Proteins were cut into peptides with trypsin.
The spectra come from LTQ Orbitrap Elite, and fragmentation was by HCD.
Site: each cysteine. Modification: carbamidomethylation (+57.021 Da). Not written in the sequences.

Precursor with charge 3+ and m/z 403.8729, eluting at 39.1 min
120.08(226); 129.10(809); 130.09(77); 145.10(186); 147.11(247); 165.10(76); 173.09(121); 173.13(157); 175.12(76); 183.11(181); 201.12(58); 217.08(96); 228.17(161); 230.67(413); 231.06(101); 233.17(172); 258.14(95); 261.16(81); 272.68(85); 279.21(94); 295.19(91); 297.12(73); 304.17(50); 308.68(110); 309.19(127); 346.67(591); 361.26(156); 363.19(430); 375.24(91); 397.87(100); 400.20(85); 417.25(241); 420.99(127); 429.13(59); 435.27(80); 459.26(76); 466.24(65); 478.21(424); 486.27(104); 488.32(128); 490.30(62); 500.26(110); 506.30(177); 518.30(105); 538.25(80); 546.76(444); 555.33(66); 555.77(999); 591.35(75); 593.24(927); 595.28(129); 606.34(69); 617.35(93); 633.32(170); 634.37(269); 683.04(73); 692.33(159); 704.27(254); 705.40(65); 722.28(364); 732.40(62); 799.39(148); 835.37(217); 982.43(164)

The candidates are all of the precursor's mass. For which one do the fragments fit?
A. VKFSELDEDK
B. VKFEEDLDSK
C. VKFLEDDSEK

Option C: VKFLEDDSEK.

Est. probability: 0.99
Annotation: 120.08: imm. F, 129.10: y(1)-H2O, 130.09: y(1)-NH3, 147.11: y(1), 173.09: y(3)-H2O++, 217.08: int. SE, 228.17: b(2), 231.06: int. DD, 233.17: int. FL-CO, 258.14: y(2)-H2O, 261.16: int. FL, 297.12: y(5)++, 309.19: b(5)++, 363.19: y(3), 375.24: b(3), 397.87: precursor-H2O+++, 478.21: y(4), 488.32: b(4), 518.30: int. KFLE, 546.76: y(9)-H2O++, 555.77: y(9)++, 593.24: y(5), 704.27: y(6)-H2O, 722.28: y(6), 732.40: b(6), 835.37: y(7), 982.43: y(8)